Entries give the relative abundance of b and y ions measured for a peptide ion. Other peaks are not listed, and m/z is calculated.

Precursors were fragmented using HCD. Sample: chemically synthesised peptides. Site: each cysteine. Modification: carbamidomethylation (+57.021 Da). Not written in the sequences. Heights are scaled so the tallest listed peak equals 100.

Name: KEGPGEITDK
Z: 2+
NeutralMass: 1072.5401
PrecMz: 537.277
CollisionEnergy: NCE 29
mz: [147.1128, 258.1448, 262.1397, 315.1663, 363.1874, 380.1978, 408.7085, 476.2715, 598.2831, 605.3141, 662.3356, 711.3672, 759.3883, 812.4149, 816.4098, 927.4418, 945.4524]
intensity: [26, 12, 21, 5, 20, 1, 2, 15, 11, 2, 4, 10, 19, 11, 100, 47, 66]
ion: ["y1", "b2", "y2", "b3", "y3", "y7^2", "y8^2", "y4", "b6", "y5", "y6", "b7", "y7", "b8", "y8", "b9", "y9"]

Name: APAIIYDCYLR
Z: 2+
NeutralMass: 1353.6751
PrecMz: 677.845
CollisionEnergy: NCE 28
mz: [169.0972, 175.1190, 240.1343, 288.2030, 353.2183, 445.1973, 451.2664, 466.3024, 501.7393, 593.7999, 611.2970, 629.3657, 642.3263, 726.3239, 744.3926, 889.3873, 904.4233, 1002.4713, 1067.4867, 1115.5554, 1180.5707, 1186.5925, 1283.6453]
intensity: [45, 6, 61, 2, 52, 1, 2, 18, 2, 1, 16, 3, 36, 24, 2, 90, 1, 100, 1, 29, 1, 31, 2]
ion: ["b2", "y1", "b3", "y2", "b4", "y6^2", "y3", "b5", "y7^2", "y9^2", "y4", "b6", "y10^2", "y5", "b7", "y6", "b8", "y7", "b9", "y8", "b10", "y9", "y10"]

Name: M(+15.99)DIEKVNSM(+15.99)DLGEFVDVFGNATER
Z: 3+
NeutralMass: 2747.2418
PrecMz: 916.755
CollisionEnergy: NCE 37
mz: [175.1190, 263.0696, 304.1616, 376.1537, 405.2092, 476.2463, 505.1963, 540.7386, 590.2892, 598.2521, 633.2913, 647.3107, 732.3597, 794.3792, 821.3604, 846.4026, 893.4476, 933.4346, 1008.4745, 1107.5430, 1195.4969, 1254.6113, 1383.6539, 1440.6754]
intensity: [59, 61, 10, 69, 18, 15, 23, 6, 12, 25, 7, 86, 19, 100, 8, 13, 64, 17, 85, 43, 14, 25, 6, 14]
ion: ["y1", "b2", "y2", "b3", "y3", "y4", "b4", "b9^2", "y5", "b10^2", "b5", "y6", "b6", "y7", "b14^2", "b7", "y8", "b8", "y9", "y10", "b10", "y11", "y12", "y13"]

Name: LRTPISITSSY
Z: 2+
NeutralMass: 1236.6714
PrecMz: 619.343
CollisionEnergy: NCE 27
mz: [182.0812, 269.1132, 270.1924, 334.7081, 356.1452, 371.2401, 391.2502, 441.7740, 457.1929, 485.2900, 528.8060, 570.2770, 581.3770, 657.3090, 668.4090, 781.4930, 867.4458, 882.5407, 969.5728, 1056.6047]
intensity: [66, 100, 5, 2, 23, 6, 15, 34, 24, 3, 2, 3, 36, 6, 34, 98, 2, 68, 55, 32]
ion: ["y1", "y2", "b2", "b6^2", "y3", "b3", "b7^2", "b8^2", "y4", "b9^2", "b10^2", "y5", "b5", "y6", "b6", "b7", "y8", "b8", "b9", "b10"]

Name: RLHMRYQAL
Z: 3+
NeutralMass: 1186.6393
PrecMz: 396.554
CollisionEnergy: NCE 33
mz: [132.1019, 203.1390, 204.1293, 270.1924, 347.7001, 407.2514, 429.2318, 493.2611, 494.2609, 528.7796, 538.2919, 781.4025]
intensity: [96, 9, 13, 19, 60, 16, 42, 100, 13, 6, 12, 7]
ion: ["y1", "y2", "b3^2", "b2", "b5^2", "b3", "b6^2", "b7^2", "y4", "b8^2", "b4", "y6"]

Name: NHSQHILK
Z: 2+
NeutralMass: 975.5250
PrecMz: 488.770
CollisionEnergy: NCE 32
mz: [147.1128, 252.1091, 260.1969, 302.6330, 339.1411, 359.1750, 373.2809, 415.7170, 431.7483, 467.1997, 510.3398, 604.2586, 638.3984, 717.3427, 725.4304, 830.4268, 862.4894]
intensity: [71, 100, 79, 55, 10, 49, 16, 12, 53, 14, 15, 94, 13, 40, 99, 16, 2]
ion: ["y1", "b2", "y2", "b5^2", "b3", "b6^2", "y3", "b7^2", "y7^2", "b4", "y4", "b5", "y5", "b6", "y6", "b7", "y7"]

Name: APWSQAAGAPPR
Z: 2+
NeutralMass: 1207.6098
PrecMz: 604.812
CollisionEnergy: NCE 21
mz: [169.0972, 175.1190, 272.1717, 355.1765, 369.2245, 440.2616, 442.2085, 497.2831, 520.7672, 568.3202, 569.2936, 570.2671, 639.3573, 641.3042, 712.3413, 767.4158, 769.3628, 840.3999, 854.4479, 937.4526, 1040.5272]
intensity: [10, 3, 3, 17, 100, 9, 8, 34, 28, 31, 50, 17, 30, 21, 17, 14, 8, 68, 31, 2, 20]
ion: ["b2", "y1", "y2", "b3", "y3", "y4", "b4", "y5", "y10^2", "y6", "y11^2", "b5", "y7", "b6", "b7", "y8", "b8", "b9", "y9", "b10", "y10"]

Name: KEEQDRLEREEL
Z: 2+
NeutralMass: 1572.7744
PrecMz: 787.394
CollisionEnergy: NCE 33
mz: [132.1019, 258.1448, 387.1874, 450.2327, 472.7616, 514.7540, 515.2460, 530.2751, 546.2882, 592.8046, 594.3044, 630.2729, 657.3259, 658.8257, 675.3308, 721.8472, 723.3470, 786.3741, 788.4149]
intensity: [22, 20, 25, 8, 93, 20, 8, 8, 64, 48, 62, 58, 49, 100, 43, 89, 21, 29, 49]
ion: ["y1", "b2", "b3", "b7^2", "y7^2", "b8^2", "b4", "y8^2", "y4", "b9^2", "y9^2", "b5", "b10^2", "y10^2", "y5", "b11^2", "y11^2", "b6", "y6"]

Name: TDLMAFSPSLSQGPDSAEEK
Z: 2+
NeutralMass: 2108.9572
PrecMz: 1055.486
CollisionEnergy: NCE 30
mz: [147.1128, 217.0819, 276.1554, 330.1660, 405.1980, 461.2065, 476.2351, 532.2435, 563.2672, 672.8175, 678.2941, 679.3120, 716.3336, 766.3440, 775.3469, 825.3863, 832.3683, 960.4269, 1047.4589, 1160.5430, 1247.5750, 1344.6278, 1431.6598, 1432.6777, 1578.7281, 1649.7654, 1780.8058]
intensity: [4, 14, 6, 55, 4, 10, 6, 21, 17, 12, 1, 8, 7, 5, 21, 1, 53, 7, 40, 11, 13, 100, 51, 15, 21, 12, 1]
ion: ["y1", "b2", "y2", "b3", "y3", "b4", "y4", "b5", "y5", "y13^2", "y6", "b6", "y14^2", "b7", "y7", "y16^2", "y8", "y9", "y10", "y11", "y12", "y13", "y14", "b14", "y15", "y16", "y17"]

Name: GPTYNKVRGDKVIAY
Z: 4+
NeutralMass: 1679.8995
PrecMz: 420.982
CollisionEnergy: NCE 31
mz: [155.0815, 182.0812, 253.1183, 256.1292, 366.2024, 421.5787, 458.7536, 461.2613, 465.2708, 475.9331, 476.9368, 487.2643, 509.6157, 510.7955, 541.9666, 544.7778, 574.8430, 608.8253, 631.8644, 658.3595, 713.3961, 763.9199]
intensity: [15, 100, 27, 7, 3, 1, 1, 3, 1, 5, 1, 1, 22, 7, 5, 5, 4, 13, 13, 7, 6, 2]
ion: ["b2", "y1", "y2", "b3", "y3", "y11^3", "b8^2", "y8^2", "y4", "y12^3", "b13^3", "b9^2", "y13^3", "y9^2", "y14^3", "b10^2", "y10^2", "b11^2", "y11^2", "b12^2", "y12^2", "y13^2"]

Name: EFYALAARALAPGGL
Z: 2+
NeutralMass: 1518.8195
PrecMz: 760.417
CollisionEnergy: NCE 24
mz: [132.1019, 189.1234, 246.1448, 277.1183, 343.1976, 414.2347, 440.1816, 497.2613, 511.2187, 527.3188, 553.8033, 589.3218, 598.3559, 624.3028, 637.8482, 694.8697, 695.3399, 754.4570, 766.3770, 825.4941, 896.5312, 922.4781, 993.5153, 1009.6153, 1080.6523, 1106.5994, 1177.6365, 1243.7157, 1331.7107, 1388.7321]
intensity: [1, 1, 2, 4, 100, 37, 3, 1, 3, 1, 1, 1, 1, 2, 1, 1, 2, 3, 1, 6, 11, 2, 2, 6, 4, 30, 78, 3, 1, 1]
ion: ["y1", "y2", "y3", "b2", "y4", "y5", "b3", "b9^2", "b4", "y6", "b10^2", "b11^2", "y7", "b5", "b12^2", "b14^2", "b6", "y8", "b7", "y9", "y10", "b8", "b9", "y11", "y12", "b10", "b11", "y13", "b13", "b14"]

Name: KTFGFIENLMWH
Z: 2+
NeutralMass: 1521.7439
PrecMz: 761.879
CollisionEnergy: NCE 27
mz: [156.0768, 230.1499, 342.1561, 377.2183, 434.2398, 469.2425, 473.1966, 525.7845, 581.3082, 586.2806, 647.3079, 684.3445, 694.3923, 700.3235, 823.4349, 829.3661, 937.4778, 942.4502, 1050.5619, 1089.5186, 1146.5400, 1181.6023, 1293.6085, 1367.6816, 1394.6561]
intensity: [100, 11, 37, 4, 2, 2, 10, 2, 7, 3, 2, 2, 7, 8, 3, 10, 3, 10, 9, 4, 12, 22, 13, 15, 6]
ion: ["y1", "b2", "y2", "b3", "b4", "b8^2", "y3", "b9^2", "b5", "y4", "y10^2", "b11^2", "b6", "y5", "b7", "y6", "b8", "y7", "b9", "y8", "y9", "b10", "y10", "b11", "y11"]

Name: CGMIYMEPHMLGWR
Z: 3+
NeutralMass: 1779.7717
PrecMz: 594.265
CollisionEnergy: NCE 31
mz: [175.1190, 218.0594, 349.0999, 400.2052, 418.2197, 448.7316, 462.1839, 513.2529, 531.3038, 578.7731, 660.3048, 662.3443, 716.8469, 782.3671, 799.4032, 810.8778, 896.4559, 1025.4985, 1156.5391, 1319.6024]
intensity: [11, 60, 95, 24, 17, 78, 6, 11, 21, 17, 63, 30, 22, 7, 14, 7, 100, 22, 19, 9]
ion: ["y1", "b2", "b3", "y6^2", "y3", "y7^2", "b4", "y8^2", "y4", "y9^2", "y10^2", "y5", "y11^2", "y12^2", "y6", "y13^2", "y7", "y8", "y9", "y10"]